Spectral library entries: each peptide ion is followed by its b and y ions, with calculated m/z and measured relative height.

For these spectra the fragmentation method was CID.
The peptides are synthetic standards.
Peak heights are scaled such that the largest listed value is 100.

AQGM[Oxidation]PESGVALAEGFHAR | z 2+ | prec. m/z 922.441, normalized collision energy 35
{257.124, 1} (b3)
{383.215, 8} (y3)
{404.160, 12} (b4)
{486.257, 1} (y9²⁺)
{501.213, 1} (b5)
{530.283, 5} (y4)
{564.301, 1} (y11²⁺)
{587.305, 35} (y5)
{630.255, 4} (b6)
{672.339, 2} (y13²⁺)
{716.347, 26} (y6)
{717.287, 6} (b7)
{720.865, 35} (y14²⁺)
{774.309, 3} (b8)
{787.385, 46} (y7)
{794.383, 7} (y15²⁺)
{799.867, 3} (b16²⁺)
{822.894, 37} (y16²⁺)
{835.386, 1} (b17²⁺)
{873.377, 19} (b9)
{900.469, 33} (y8)
{944.414, 4} (b10)
{971.506, 54} (y9)
{1057.498, 12} (b11)
{1070.574, 11} (y10)
{1127.596, 29} (y11)
{1128.535, 13} (b12)
{1214.628, 28} (y12)
{1257.578, 10} (b13)
{1314.599, 2} (b14)
{1343.670, 4} (y13)
{1440.723, 100} (y14)
{1461.668, 4} (b15)
{1587.758, 1} (y15)
{1598.727, 7} (b16)
{1644.780, 6} (y16)
{1669.764, 6} (b17)

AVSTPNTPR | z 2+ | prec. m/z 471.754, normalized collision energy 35
{171.113, 27} (b2)
{175.119, 2} (y1)
{244.135, 1} (y4²⁺)
{258.145, 5} (b3)
{272.172, 10} (y2)
{292.661, 17} (y5²⁺)
{343.185, 4} (y6²⁺)
{359.193, 7} (b4)
{373.219, 2} (y3)
{386.701, 23} (y7²⁺)
{436.235, 2} (y8²⁺)
{456.245, 1} (b5)
{487.262, 1} (y4)
{570.288, 1} (b6)
{584.315, 59} (y5)
{671.336, 3} (b7)
{685.363, 12} (y6)
{768.389, 1} (b8)
{772.395, 100} (y7)
{871.463, 1} (y8)

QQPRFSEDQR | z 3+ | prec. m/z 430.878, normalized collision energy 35
{152.092, 1} (y2²⁺)
{175.119, 2} (y1)
{209.606, 1} (y3²⁺)
{257.124, 4} (b2)
{274.127, 1} (y4²⁺)
{303.178, 56} (y2)
{317.643, 1} (y5²⁺)
{329.177, 1} (b5²⁺)
{354.177, 1} (b3)
{372.693, 2} (b6²⁺)
{391.177, 2} (y6²⁺)
{418.204, 12} (y3)
{437.214, 1} (b7²⁺)
{469.228, 3} (y7²⁺)
{494.728, 11} (b8²⁺)
{510.278, 12} (b4)
{517.754, 100} (y8²⁺)
{547.247, 14} (y4)
{558.757, 1} (b9²⁺)
{581.784, 1} (y9²⁺)
{634.279, 3} (y5)
{744.379, 1} (b6)
{781.348, 1} (y6)

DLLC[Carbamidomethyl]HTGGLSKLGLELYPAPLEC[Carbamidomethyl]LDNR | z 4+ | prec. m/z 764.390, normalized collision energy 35
{229.118, 1} (b2)
{289.162, 4} (y2)
{320.150, 1} (b5²⁺)
{339.155, 3} (y5²⁺)
{399.184, 1} (b7²⁺)
{404.189, 5} (y3)
{432.564, 1} (b12³⁺)
{451.571, 1} (b13³⁺)
{460.219, 1} (y7²⁺)
{484.237, 1} (b9²⁺)
{489.266, 1} (b14³⁺)
{502.233, 1} (b4)
{508.745, 48} (y8²⁺)
{517.273, 4} (y4)
{527.753, 1} (b10²⁺)
{544.264, 2} (y9²⁺)
{569.975, 3} (b16³⁺)
{591.800, 1} (b11²⁺)
{592.790, 60} (y10²⁺)
{639.292, 1} (b5)
{656.680, 19} (b18³⁺)
{674.322, 8} (y11²⁺)
{676.853, 4} (b13²⁺)
{677.304, 14} (y5)
{680.359, 7} (b19³⁺)
{696.698, 3} (y18³⁺)
{712.710, 8} (b20³⁺)
{730.864, 4} (y12²⁺)
{733.395, 8} (b14²⁺)
{734.393, 3} (y19³⁺)
{740.340, 5} (b6)
{750.405, 7} (b21³⁺)
{753.400, 6} (y20³⁺)
{772.407, 1} (y21³⁺)
{793.419, 1} (b22³⁺)
{795.385, 2} (y13²⁺)
{797.361, 1} (b7)
{797.917, 7} (b15²⁺)
{806.090, 8} (y22³⁺)
{806.346, 8} (y6)
{851.776, 1} (y23³⁺)
{851.927, 1} (y14²⁺)
{854.383, 53} (b8)
{854.459, 53} (b16²⁺)
{880.438, 2} (y15²⁺)
{884.457, 3} (b24³⁺)
{919.430, 5} (y7)
{922.800, 3} (b25³⁺)
{935.990, 96} (b17²⁺)
{936.980, 20} (y16²⁺)
{942.814, 1} (y25³⁺)
{967.467, 6} (b9)
{980.509, 3} (y26³⁺)
{1016.483, 34} (y8)
{1020.035, 100} (b19²⁺)
{1044.543, 1} (y18²⁺)
{1054.499, 4} (b10)
{1068.562, 1} (b20²⁺)
{1087.520, 6} (y9)
{1101.085, 2} (y19²⁺)
{1125.104, 5} (b21²⁺)
{1129.596, 1} (y20²⁺)
{1182.594, 1} (b11)
{1184.573, 13} (y10)
{1189.625, 6} (b22²⁺)
{1208.631, 1} (y22²⁺)
{1269.640, 2} (b23²⁺)
{1295.678, 1} (b12)
{1347.636, 1} (y11)
{1383.696, 1} (b25²⁺)
{1465.783, 1} (b14)

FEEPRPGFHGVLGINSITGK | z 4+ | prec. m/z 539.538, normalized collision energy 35
{204.134, 3} (y2)
{209.637, 1} (y4²⁺)
{253.153, 2} (y5²⁺)
{277.118, 15} (b2)
{305.182, 13} (y3)
{310.174, 5} (y6²⁺)
{330.161, 1} (b5²⁺)
{366.510, 4} (b9³⁺)
{366.716, 4} (y7²⁺)
{385.517, 4} (b10³⁺)
{395.227, 2} (y8²⁺)
{399.231, 3} (y12³⁺)
{406.161, 13} (b3)
{407.198, 3} (b7²⁺)
{418.266, 24} (y4)
{418.540, 24} (b11³⁺)
{448.254, 1} (y13³⁺)
{451.769, 12} (y9²⁺)
{456.235, 34} (b12³⁺)
{467.261, 2} (y14³⁺)
{475.242, 21} (b13³⁺)
{480.732, 1} (b8²⁺)
{499.612, 2} (y15³⁺)
{501.303, 2} (y10²⁺)
{505.298, 20} (y5)
{549.262, 4} (b9²⁺)
{551.646, 10} (y16³⁺)
{583.997, 62} (y17³⁺)
{598.343, 1} (y12²⁺)
{617.656, 1} (b17³⁺)
{619.341, 39} (y6)
{627.307, 85} (b11²⁺)
{651.339, 6} (b18³⁺)
{670.346, 30} (b19³⁺)
{671.878, 1} (y13²⁺)
{683.849, 6} (b12²⁺)
{700.388, 1} (y14²⁺)
{712.359, 100} (b13²⁺)
{732.425, 6} (y7)
{748.915, 1} (y15²⁺)
{756.367, 1} (b6)
{768.902, 52} (b14²⁺)
{789.446, 13} (y8)
{813.389, 1} (b7)
{825.923, 14} (b15²⁺)
{826.965, 6} (y16²⁺)
{869.439, 9} (b16²⁺)
{875.492, 1} (y17²⁺)
{902.531, 7} (y9)
{925.981, 1} (b17²⁺)
{960.457, 1} (b8)
{1001.599, 1} (y10)
{1004.534, 1} (y19²⁺)
{1005.016, 1} (b19²⁺)

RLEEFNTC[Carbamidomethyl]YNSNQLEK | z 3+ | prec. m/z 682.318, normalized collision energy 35
{259.153, 1} (y4²⁺)
{270.192, 1} (b2)
{276.155, 12} (y2)
{316.174, 1} (y5²⁺)
{338.177, 2} (b5²⁺)
{389.239, 16} (y3)
{395.198, 3} (b6²⁺)
{399.235, 5} (b3)
{416.712, 8} (y7²⁺)
{445.722, 30} (b7²⁺)
{498.243, 23} (y8²⁺)
{517.298, 44} (y4)
{525.737, 25} (b8²⁺)
{528.278, 12} (b4)
{578.259, 21} (y9²⁺)
{607.269, 48} (b9²⁺)
{628.782, 24} (y10²⁺)
{631.341, 34} (y5)
{664.290, 77} (b10²⁺)
{675.346, 12} (b5)
{685.804, 1} (y11²⁺)
{707.806, 39} (b11²⁺)
{718.373, 51} (y6)
{759.338, 5} (y12²⁺)
{764.828, 7} (b12²⁺)
{789.389, 33} (b6)
{823.859, 2} (y13²⁺)
{828.857, 31} (b13²⁺)
{832.416, 63} (y7)
{885.399, 46} (b14²⁺)
{890.437, 21} (b7)
{949.921, 100} (b15²⁺)
{995.479, 52} (y8)
{1050.467, 21} (b8)
{1155.510, 9} (y9)
{1213.531, 11} (b9)
{1256.558, 3} (y10)
{1327.574, 2} (b10)

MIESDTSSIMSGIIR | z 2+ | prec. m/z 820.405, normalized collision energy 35
{245.132, 3} (b2)
{288.203, 10} (y2)
{374.174, 9} (b3)
{401.287, 7} (y3)
{458.309, 31} (y4)
{461.206, 6} (b4)
{545.341, 58} (y5)
{576.233, 10} (b5)
{590.306, 1} (y11²⁺)
{676.381, 100} (y6)
{677.281, 36} (b6)
{698.343, 20} (y13²⁺)
{754.885, 6} (y14²⁺)
{764.313, 13} (b7)
{789.465, 30} (y7)
{851.345, 7} (b8)
{876.497, 32} (y8)
{963.529, 37} (y9)
{964.429, 28} (b9)
{1064.577, 33} (y10)
{1095.470, 20} (b10)
{1179.604, 14} (y11)
{1182.502, 14} (b11)
{1239.523, 4} (b12)
{1266.636, 34} (y12)
{1352.607, 15} (b13)
{1395.678, 33} (y13)
{1465.691, 8} (b14)
{1508.762, 1} (y14)

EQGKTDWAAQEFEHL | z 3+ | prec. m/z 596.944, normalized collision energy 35
{222.116, 1} (b4²⁺)
{258.108, 7} (b2)
{269.161, 11} (y2)
{273.140, 1} (y4²⁺)
{315.130, 1} (b3)
{330.153, 2} (b6²⁺)
{337.661, 5} (y5²⁺)
{398.203, 15} (y3)
{401.690, 41} (y6²⁺)
{423.193, 1} (b7²⁺)
{437.209, 60} (y7²⁺)
{443.225, 2} (b4)
{458.712, 10} (b8²⁺)
{472.727, 18} (y8²⁺)
{494.230, 14} (b9²⁺)
{544.273, 5} (b5)
{545.272, 91} (y4)
{558.259, 10} (b10²⁺)
{565.767, 13} (y9²⁺)
{622.781, 7} (b11²⁺)
{623.280, 9} (y10²⁺)
{659.299, 7} (b6)
{673.804, 11} (y11²⁺)
{674.314, 100} (y5)
{696.315, 3} (b12²⁺)
{760.836, 6} (b13²⁺)
{766.362, 45} (y13²⁺)
{802.373, 88} (y6)
{829.366, 15} (b14²⁺)
{830.392, 55} (y14²⁺)
{845.379, 1} (b7)
{873.410, 47} (y7)
{916.416, 8} (b8)
{944.447, 9} (y8)
{987.453, 6} (b9)
{1115.512, 1} (b10)
{1130.526, 1} (y9)
{1520.665, 1} (b13)

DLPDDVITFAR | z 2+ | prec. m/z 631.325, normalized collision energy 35
{229.118, 2} (b2)
{246.156, 1} (y2)
{304.182, 1} (y5²⁺)
{326.171, 1} (b3)
{393.224, 2} (y3)
{411.229, 1} (y7²⁺)
{441.198, 1} (b4)
{468.743, 1} (y8²⁺)
{494.272, 5} (y4)
{517.269, 100} (y9²⁺)
{556.225, 1} (b5)
{573.811, 1} (y10²⁺)
{607.356, 5} (y5)
{655.293, 3} (b6)
{706.425, 1} (y6)
{768.377, 3} (b7)
{821.452, 1} (y7)
{869.425, 2} (b8)
{936.479, 1} (y8)
{1016.494, 1} (b9)
{1033.531, 9} (y9)
{1087.531, 1} (b10)

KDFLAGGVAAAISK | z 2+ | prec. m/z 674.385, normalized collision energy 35
{234.145, 11} (y2)
{244.129, 12} (b2)
{330.208, 1} (y7²⁺)
{345.184, 1} (b7²⁺)
{347.229, 7} (y3)
{387.229, 1} (y9²⁺)
{391.198, 8} (b3)
{418.266, 9} (y4)
{430.237, 44} (b9²⁺)
{465.756, 3} (b10²⁺)
{479.290, 3} (y11²⁺)
{489.303, 9} (y5)
{501.274, 3} (b11²⁺)
{504.282, 17} (b4)
{560.340, 20} (y6)
{575.319, 27} (b5)
{601.332, 5} (b13²⁺)
{610.338, 3} (y13²⁺)
{632.340, 9} (b6)
{659.409, 6} (y7)
{689.362, 4} (b7)
{716.430, 22} (y8)
{773.452, 100} (y9)
{788.430, 13} (b8)
{844.489, 98} (y10)
{859.467, 10} (b9)
{930.504, 12} (b10)
{957.573, 29} (y11)
{1001.541, 25} (b11)
{1104.641, 31} (y12)
{1114.625, 40} (b12)
{1201.658, 11} (b13)
{1219.668, 42} (y13)

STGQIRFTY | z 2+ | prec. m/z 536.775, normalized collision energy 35
{182.081, 42} (y1)
{189.087, 27} (b2)
{246.108, 1} (b3)
{283.129, 25} (y2)
{322.180, 1} (b6²⁺)
{350.195, 1} (y5²⁺)
{374.167, 25} (b4)
{395.714, 1} (b7²⁺)
{414.224, 7} (y6²⁺)
{430.197, 23} (y3)
{442.735, 31} (y7²⁺)
{446.238, 71} (b8²⁺)
{487.251, 33} (b5)
{493.259, 11} (y8²⁺)
{586.298, 100} (y4)
{643.352, 45} (b6)
{699.382, 70} (y5)
{790.421, 39} (b7)
{827.441, 12} (y6)
{884.462, 90} (y7)
{891.468, 99} (b8)
{985.510, 1} (y8)

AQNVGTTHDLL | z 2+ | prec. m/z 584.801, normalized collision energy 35
{200.103, 20} (b2)
{245.186, 4} (y2)
{314.146, 18} (b3)
{350.187, 1} (y6²⁺)
{360.213, 1} (y3)
{405.199, 1} (b8²⁺)
{413.214, 33} (b4)
{428.232, 1} (y8²⁺)
{462.712, 6} (b9²⁺)
{470.236, 17} (b5)
{485.254, 3} (y9²⁺)
{497.272, 7} (y4)
{519.254, 72} (b10²⁺)
{549.283, 6} (y10²⁺)
{571.283, 4} (b6)
{598.320, 11} (y5)
{672.331, 1} (b7)
{699.367, 14} (y6)
{756.389, 100} (y7)
{809.390, 5} (b8)
{855.457, 19} (y8)
{924.417, 10} (b9)
{969.500, 50} (y9)
{1037.501, 11} (b10)

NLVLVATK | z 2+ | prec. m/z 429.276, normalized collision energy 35
{147.113, 1} (y1)
{228.134, 40} (b2)
{248.160, 2} (y2)
{266.179, 1} (y5²⁺)
{315.713, 1} (y6²⁺)
{319.198, 4} (y3)
{327.203, 30} (b3)
{372.255, 2} (y7²⁺)
{418.266, 7} (y4)
{440.287, 3} (b4)
{531.350, 52} (y5)
{539.355, 2} (b5)
{610.392, 1} (b6)
{630.419, 100} (y6)
{711.440, 1} (b7)
{743.503, 1} (y7)